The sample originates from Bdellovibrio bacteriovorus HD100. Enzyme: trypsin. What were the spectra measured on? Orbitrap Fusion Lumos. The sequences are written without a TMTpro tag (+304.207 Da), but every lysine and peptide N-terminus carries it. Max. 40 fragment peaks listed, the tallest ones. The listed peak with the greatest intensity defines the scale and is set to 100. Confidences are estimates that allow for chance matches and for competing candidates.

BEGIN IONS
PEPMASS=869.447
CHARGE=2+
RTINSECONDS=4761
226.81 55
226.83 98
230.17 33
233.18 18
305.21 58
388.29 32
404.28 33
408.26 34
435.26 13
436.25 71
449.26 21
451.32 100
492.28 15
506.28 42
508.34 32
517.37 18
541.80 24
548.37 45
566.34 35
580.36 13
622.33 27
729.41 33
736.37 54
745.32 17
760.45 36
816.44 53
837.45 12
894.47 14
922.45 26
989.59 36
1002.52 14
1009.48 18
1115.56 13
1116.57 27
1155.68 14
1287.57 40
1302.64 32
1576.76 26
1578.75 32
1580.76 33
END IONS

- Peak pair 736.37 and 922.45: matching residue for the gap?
  Delta = 186.08; match: tryptophan (W) (residue mass 186.08).

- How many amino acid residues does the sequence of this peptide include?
  8 amino acid residues.

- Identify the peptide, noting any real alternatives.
  MWNWSYDK
P(correct): 99%

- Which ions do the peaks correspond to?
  [(305.21, "tag ion"), (408.26, "a1"), (436.25, "b1"), (451.32, "y1"), (566.34, "y2"), (622.33, "b2"), (729.41, "y3"), (736.37, "b3"), (816.44, "y4"), (922.45, "b4"), (1002.52, "y5"), (1009.48, "b5"), (1116.57, "y6"), (1287.57, "b7"), (1302.64, "y7")]

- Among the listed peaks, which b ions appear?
  b1, b2, b3, b4, b5 and b7.